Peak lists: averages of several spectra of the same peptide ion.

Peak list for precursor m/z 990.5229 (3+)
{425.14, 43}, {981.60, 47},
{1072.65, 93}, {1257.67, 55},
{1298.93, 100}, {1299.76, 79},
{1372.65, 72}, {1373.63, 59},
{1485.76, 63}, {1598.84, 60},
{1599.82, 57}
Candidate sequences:
* (+42.01)-AM(+15.99)IDEPLYPIAVLIDELKNEDIQLR (60%)
* another sequence or form (40%)
Assigned peaks:
1257.67 y(10)
1372.65 y(11)
1485.76 y(12)
1598.84 y(13)
1298.93 y(22)++
1373.63 y(11) M+1
1599.82 y(13) M+1

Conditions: Organism: Zea mays. Fragmentation | HCD. MS2 resolution: low (0.5 m/z tolerance).